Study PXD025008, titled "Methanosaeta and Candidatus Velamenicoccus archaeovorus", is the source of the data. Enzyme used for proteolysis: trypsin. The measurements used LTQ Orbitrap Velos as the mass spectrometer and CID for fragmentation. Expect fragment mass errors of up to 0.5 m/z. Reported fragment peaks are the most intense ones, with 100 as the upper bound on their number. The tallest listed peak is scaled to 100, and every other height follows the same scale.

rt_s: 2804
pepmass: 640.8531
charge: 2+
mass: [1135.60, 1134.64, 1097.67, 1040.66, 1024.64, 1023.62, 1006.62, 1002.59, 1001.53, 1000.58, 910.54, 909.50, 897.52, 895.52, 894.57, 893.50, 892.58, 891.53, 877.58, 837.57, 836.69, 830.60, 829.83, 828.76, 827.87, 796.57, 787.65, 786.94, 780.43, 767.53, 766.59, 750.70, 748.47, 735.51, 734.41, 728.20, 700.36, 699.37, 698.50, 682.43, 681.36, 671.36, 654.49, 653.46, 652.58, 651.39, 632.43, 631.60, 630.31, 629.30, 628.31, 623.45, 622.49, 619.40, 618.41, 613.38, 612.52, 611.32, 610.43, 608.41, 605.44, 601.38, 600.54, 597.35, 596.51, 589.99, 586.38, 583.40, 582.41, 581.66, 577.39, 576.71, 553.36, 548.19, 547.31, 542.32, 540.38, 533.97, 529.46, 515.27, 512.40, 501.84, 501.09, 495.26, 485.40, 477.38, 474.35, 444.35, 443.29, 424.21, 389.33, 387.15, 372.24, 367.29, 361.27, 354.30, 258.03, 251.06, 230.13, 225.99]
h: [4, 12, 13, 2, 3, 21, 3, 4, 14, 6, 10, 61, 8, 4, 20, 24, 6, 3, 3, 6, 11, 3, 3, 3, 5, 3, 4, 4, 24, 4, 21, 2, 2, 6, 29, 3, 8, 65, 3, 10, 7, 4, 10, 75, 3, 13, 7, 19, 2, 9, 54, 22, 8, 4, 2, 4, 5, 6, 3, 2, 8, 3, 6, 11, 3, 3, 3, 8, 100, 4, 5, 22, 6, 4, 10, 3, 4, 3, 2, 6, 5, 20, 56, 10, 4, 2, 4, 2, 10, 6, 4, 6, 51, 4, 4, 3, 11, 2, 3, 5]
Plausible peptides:
#1 AWEQLAPLPQK (99%)
Elemental formula: C60H93N15O16
Calculated mass: 1279.6925 Da
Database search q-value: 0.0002
Neutral mass: 1279.692 Da
Order not shown by the fragments: A1-W2, P9-Q10
Marked peaks: y3 +PQK at 372.24; y4 +L at 485.40; y5 +P at 582.41; y6 +A at 653.46; y7 +L at 766.59; y8 +Q at 894.57; y9 +E at 1023.62; b2 +AW at 258.03; b3 +E at 387.15; b4 +Q at 515.27; b5 +L at 628.31; b6 +A at 699.37; b7 +P at 796.57; b8 +L at 909.50; b10 +PQ at 1134.64; y8-NH3 at 877.58; b5-NH3 at 611.32; b6-H2O at 681.36; b6-NH3 at 682.43; b8-H2O at 891.53; a2 at 230.13; a6 at 671.36; y5 isotope at 583.40; b5 isotope at 629.30; y6 isotope at 654.49; b6 isotope at 700.36; y7 isotope at 767.53; y8 isotope at 895.52; b8 isotope at 910.54; y9 isotope at 1024.64; b10 isotope at 1135.60